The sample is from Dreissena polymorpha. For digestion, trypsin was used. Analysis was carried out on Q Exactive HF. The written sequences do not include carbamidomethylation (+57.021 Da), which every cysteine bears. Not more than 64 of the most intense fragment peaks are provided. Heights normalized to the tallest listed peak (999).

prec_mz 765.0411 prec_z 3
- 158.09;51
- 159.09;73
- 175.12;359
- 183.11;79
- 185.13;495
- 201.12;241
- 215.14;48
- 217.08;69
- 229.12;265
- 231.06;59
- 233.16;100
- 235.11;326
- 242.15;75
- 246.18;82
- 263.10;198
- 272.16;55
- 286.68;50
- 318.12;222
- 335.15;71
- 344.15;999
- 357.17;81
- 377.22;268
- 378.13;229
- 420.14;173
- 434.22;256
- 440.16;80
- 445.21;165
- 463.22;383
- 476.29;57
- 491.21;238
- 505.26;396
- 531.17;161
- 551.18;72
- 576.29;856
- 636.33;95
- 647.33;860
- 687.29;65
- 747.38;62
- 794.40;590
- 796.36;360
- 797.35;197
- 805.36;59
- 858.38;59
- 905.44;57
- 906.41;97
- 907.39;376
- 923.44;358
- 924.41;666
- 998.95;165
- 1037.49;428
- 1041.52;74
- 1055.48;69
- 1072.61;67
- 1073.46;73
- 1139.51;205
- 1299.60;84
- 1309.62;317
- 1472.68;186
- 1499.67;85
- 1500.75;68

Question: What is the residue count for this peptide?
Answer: Peptide length = 21 residues.

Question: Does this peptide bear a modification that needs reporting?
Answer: No reportable modification.

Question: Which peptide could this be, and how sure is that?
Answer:
* LALSQGNHYGLTDEFAAAVCR	99%

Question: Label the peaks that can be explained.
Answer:
m/z 158.09: y1-NH3
m/z 175.12: y1
m/z 183.11: internal-LS-H2O
m/z 185.13: b2
m/z 201.12: internal-LS
m/z 215.14: internal-LT
m/z 217.08: internal-TD
m/z 242.15: internal-AAV
m/z 272.16: internal-ALS
m/z 318.12: y2-NH3
m/z 335.15: y2
m/z 434.22: y3
m/z 505.26: y4
m/z 576.29: y5
m/z 647.33: y6
m/z 794.40: y7
m/z 905.44: y8-H2O
m/z 906.41: y8-NH3
m/z 923.44: y8
m/z 1041.52: b10
m/z 1139.51: y10
m/z 1309.62: y12
m/z 1472.68: y13

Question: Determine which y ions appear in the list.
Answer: y1, y2, y3, y4, y5, y6, y7, y8, y10, y12 and y13.

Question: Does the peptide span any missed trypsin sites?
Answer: Zero.